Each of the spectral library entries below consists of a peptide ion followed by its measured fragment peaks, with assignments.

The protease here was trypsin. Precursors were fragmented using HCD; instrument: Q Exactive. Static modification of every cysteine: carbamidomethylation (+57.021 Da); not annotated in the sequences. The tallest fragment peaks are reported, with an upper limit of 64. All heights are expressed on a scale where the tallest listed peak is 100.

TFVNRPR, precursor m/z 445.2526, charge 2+
• 69.373 1
• 70.066 14 <immonium P>
• 72.081 14 <immonium V>
• 74.061 18 <a1>
• 84.045 2
• 84.081 3
• 92.138 4
• 101.071 6
• 112.087 13 <immonium R-NH3>
• 120.081 24 <immonium F>
• 120.085 1
• 129.102 1
• 157.108 2 <y1-H2O>
• 175.119 15 <y1>
• 176.107 2
• 177.102 8
• 203.118 4
• 205.097 2
• 214.119 1 <VN internal>
• 219.149 9 <FV-CO internal>
• 221.117 1
• 221.128 100 <a2>
• 231.112 1 <b2-H2O>
• 247.143 2 <FV internal>
• 249.123 38 <b2>
• 254.124 2
• 254.161 3 <y2-H2O>
• 255.145 5 <y2-NH3>
• 271.151 1 <NR internal>
• 271.661 3 <y4²⁺>
• 272.172 20 <y2>
• 312.682 2 <y5-NH3²⁺>
• 321.196 8 <y5²⁺>
• 348.192 2 <b3>
• 359.027 1
• 370.220 1 <VNR internal>
• 373.719 3
• 386.216 4 <y6-NH3²⁺>
• 394.730 17 <y6²⁺>
• 411.244 3 <y3-NH3>
• 414.726 2
• 423.240 28
• 428.273 1 <y3>
• 436.248 6 <precursor-H2O²⁺>
• 436.740 8 <precursor-NH3²⁺>
• 482.283 1
• 485.284 1
• 500.293 1
• 508.263 1
• 525.289 26 <y4-NH3>
• 536.260 1
• 542.315 7 <y4>
• 574.308 1
• 581.352 3
• 599.361 4
• 618.336 6 <b5>
• 624.357 37 <y5-NH3>
• 641.383 16 <y5>
• 715.388 1 <b6>
• 733.399 8
• 771.426 3 <y6-NH3>
• 788.454 2 <y6>
Conf.: 99%

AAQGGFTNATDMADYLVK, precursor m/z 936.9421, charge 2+
• 129.102 40 <y1-H2O>
• 130.086 25 <y1-NH3>
• 136.076 55 <immonium Y>
• 143.081 43 <b2>
• 147.113 55 <y1>
• 175.119 20
• 177.102 12
• 186.087 45 <QG internal>
• 187.107 13
• 200.103 33 <AQ internal>
• 215.139 15
• 216.098 14 <TN internal>
• 228.134 18
• 240.098 13
• 243.108 20 <QGG internal>
• 243.134 15
• 245.128 16
• 246.181 56 <y2>
• 257.124 29 <AQG internal>
• 262.118 18 <GGF internal>
• 269.124 20 <TNA-H2O internal>
• 271.140 33 <b3>
• 277.154 17 <YL internal>
• 285.119 29
• 287.134 13 <TNA internal>
• 297.119 36
• 328.161 19 <b4>
• 333.155 18
• 345.155 51 <FTN-H2O internal>
• 350.133 15 <ADY internal>
• 359.265 45 <y3>
• 363.165 15 <FTN internal>
• 368.156 13 <b5-NH3>
• 373.151 38
• 373.187 18
• 376.197 13
• 385.183 19 <b5>
• 392.181 16 <DYL internal>
• 404.193 23
• 416.193 16
• 444.187 28
• 456.189 24
• 474.198 21
• 487.229 19
• 504.256 14
• 522.328 77 <y4>
• 534.185 14
• 548.248 15
• 637.355 46 <y5>
• 659.276 21
• 659.387 27
• 708.392 39 <y6>
• 839.432 50 <y7>
• 856.900 18 <y16-H2O²⁺>
• 954.459 60 <y8>
• 1055.507 100 <y9>
• 1126.544 70 <y10>
• 1223.563 13 <y11-NH3>
• 1240.586 69 <y11>
• 1341.636 86 <y12>
• 1347.686 20
• 1488.703 26 <y13>
• 1545.723 30 <y14>
• 1602.746 64 <y15>
Conf.: 99%

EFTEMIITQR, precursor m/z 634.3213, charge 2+
• 91.926 3
• 101.071 6 <immonium Q>
• 102.055 24 <a1>
• 104.053 6 <immonium M>
• 110.071 6
• 112.087 4 <immonium R-NH3>
• 120.081 50 <immonium F>
• 129.102 10
• 136.075 15
• 147.113 5
• 158.092 5 <y1-NH3>
• 170.045 4
• 171.149 4
• 173.128 5
• 175.119 37 <y1>
• 185.092 7
• 186.091 10
• 187.071 5
• 199.180 4
• 201.123 6
• 203.102 18 <TE-CO internal>
• 204.101 8
• 213.087 18 <TE-H2O internal>
• 215.139 4 <IT internal>
• 217.136 6 <MI-CO internal>
• 230.113 7 <TQ internal>
• 231.097 41 <TE internal>
• 231.112 48
• 237.123 10
• 245.131 5 <MI internal>
• 249.123 100 <a2>
• 259.107 31 <b2-H2O>
• 261.090 7 <EM internal>
• 265.117 4
• 277.118 22 <b2>
• 286.151 11 <y2-NH3>
• 303.177 14 <y2>
• 314.149 7
• 332.160 5
• 342.144 23
• 344.126 5 <TEM-H2O internal>
• 360.155 35 <b3-H2O>
• 362.137 14 <TEM internal>
• 374.174 4 <EMI internal>
• 378.165 9 <b3>
• 387.197 12 <y3-NH3>
• 404.224 59 <y3>
• 443.192 9
• 461.203 5
• 471.187 38
• 475.220 5 <TEMI internal>
• 489.197 30 <b4-H2O>
• 499.296 4 <y4-H2O>
• 500.282 5 <y4-NH3>
• 507.208 4 <b4>
• 517.308 96 <y4>
• 602.227 7
• 620.237 6 <b5-H2O>
• 629.378 3
• 630.392 86 <y5>
• 761.432 82 <y6>
• 872.464 7 <y7-H2O>
• 890.474 45 <y7>
• 991.522 59 <y8>
Conf.: 99%

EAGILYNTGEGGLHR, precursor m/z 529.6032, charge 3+
• 110.072 14 <immonium H>
• 115.087 9
• 129.102 24
• 136.076 99 <immonium Y>
• 143.082 7
• 143.118 84 <GI-CO internal>
• 144.077 8
• 147.113 9
• 155.081 27
• 157.133 7
• 159.076 6 <TG internal>
• 171.076 6
• 171.113 17 <GI internal>
• 172.072 34
• 173.092 43 <a2>
• 175.119 43 <y1>
• 183.076 44 <b2-H2O>
• 188.103 12 <NT-CO internal>
• 197.128 7
• 199.180 6
• 201.087 13 <b2>
• 212.103 18
• 216.098 18 <NT internal>
• 233.092 11
• 242.150 6 <AGI internal>
• 249.160 60 <LY-CO internal>
• 258.108 21 <b3>
• 261.087 9
• 270.156 7 <y5²⁺>
• 271.140 13
• 277.154 20 <LY internal>
• 278.113 28 <YN internal>
• 284.197 11 <GIL internal>
• 312.178 18 <y2>
• 325.187 100
• 343.197 8
• 353.182 40 <b4-H2O>
• 363.188 9 <y7²⁺>
• 391.197 6 <LYN internal>
• 404.706 13 <y8-H2O²⁺>
• 413.712 14 <y8²⁺>
• 461.728 16 <y9-H2O²⁺>
• 466.266 6 <b5-H2O>
• 470.733 14 <y9²⁺>
• 482.283 12 <y4>
• 534.748 7
• 539.305 71 <y5>
• 543.260 10 <y10-H2O²⁺>
• 543.754 14 <y10-NH3²⁺>
• 552.265 18 <y10²⁺>
• 603.346 6
• 608.807 10 <y11²⁺>
• 668.346 28 <y6>
• 674.384 15
• 725.368 84 <y7>
• 787.466 20
• 808.404 6 <y8-H2O>
• 826.416 60 <y8>
• 841.420 7
• 922.449 11 <y9-H2O>
• 923.435 18 <y9-NH3>
• 940.459 62 <y9>
• 1086.498 7 <y10-NH3>
• 1103.522 20 <y10>
Conf.: 99%

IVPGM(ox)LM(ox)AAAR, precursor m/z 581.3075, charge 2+
• 81.685 2
• 84.168 2
• 86.097 36 <immonium L/I>
• 86.438 2
• 89.719 2
• 91.058 18
• 91.926 8
• 92.984 2
• 95.535 2
• 106.845 2
• 108.234 2
• 112.351 2
• 115.921 2
• 120.081 2
• 129.102 2
• 149.045 3
• 155.081 14 <PG internal>
• 167.055 12
• 169.052 4
• 175.119 13 <y1>
• 185.165 33 <a2>
• 195.426 2
• 200.823 2
• 202.630 2
• 213.159 13 <b2>
• 220.799 2
• 241.529 3
• 244.638 2
• 246.155 3 <y2>
• 248.620 2
• 275.316 2
• 285.250 3
• 295.998 2
• 302.116 10 <PGM(ox) internal>
• 306.715 2
• 338.891 2
• 366.198 3
• 388.229 12 <y4>
• 393.211 2
• 411.234 13
• 415.200 2 <PGM(ox)L internal>
• 420.990 3
• 443.203 3
• 443.234 96 <y9-CH4SO²⁺>
• 466.730 2
• 467.721 2
• 471.265 8 <y5-CH4SO>
• 475.232 100 <y9²⁺>
• 477.001 4
• 526.253 2
• 535.265 4 <y5>
• 584.351 8 <y6-CH4SO>
• 595.209 2
• 614.900 2
• 648.347 4 <y6>
• 731.386 4 <y7-CH4SO>
• 788.405 9 <y8-CH4SO>
• 821.459 11
• 852.403 4 <y8>
• 885.461 20 <y9-CH4SO>
• 895.594 2
• 949.457 11 <y9>
• 1108.416 3
Conf.: 99%